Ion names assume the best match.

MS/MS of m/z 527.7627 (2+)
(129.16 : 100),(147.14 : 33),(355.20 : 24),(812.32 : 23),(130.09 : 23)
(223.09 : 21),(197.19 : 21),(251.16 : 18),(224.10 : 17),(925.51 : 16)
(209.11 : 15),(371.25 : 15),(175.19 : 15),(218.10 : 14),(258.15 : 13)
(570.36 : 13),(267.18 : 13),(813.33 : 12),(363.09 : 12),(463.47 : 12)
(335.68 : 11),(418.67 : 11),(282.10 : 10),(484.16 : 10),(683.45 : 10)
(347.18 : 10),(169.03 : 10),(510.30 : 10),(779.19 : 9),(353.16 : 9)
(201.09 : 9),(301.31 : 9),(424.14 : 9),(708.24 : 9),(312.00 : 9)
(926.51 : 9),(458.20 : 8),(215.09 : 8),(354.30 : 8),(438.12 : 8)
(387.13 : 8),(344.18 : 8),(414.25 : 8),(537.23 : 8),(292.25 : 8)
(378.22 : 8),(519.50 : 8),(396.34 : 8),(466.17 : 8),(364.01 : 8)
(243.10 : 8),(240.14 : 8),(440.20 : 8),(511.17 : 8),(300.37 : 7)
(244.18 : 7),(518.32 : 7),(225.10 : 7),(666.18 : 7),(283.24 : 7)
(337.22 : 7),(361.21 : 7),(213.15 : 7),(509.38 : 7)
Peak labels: y1 +K 147.14; b2 +KE 258.15; b3 +I 371.25; y1-H2O 129.16; b2-H2O 240.14; b3-H2O 353.16
First choice: KEIT[Phospho]NLEK
Conf.: more likely than not
Next best: LEELT[Phospho]NKK, less likely
More than one peptide fits the precursor and some of the fragments.
Measured neutral mass: 1053.511 Da

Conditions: Source organism: Mus musculus. Source instrument: Orbitrap Fusion Lumos. Low-resolution MS/MS; allow 0.5 m/z on fragment masses.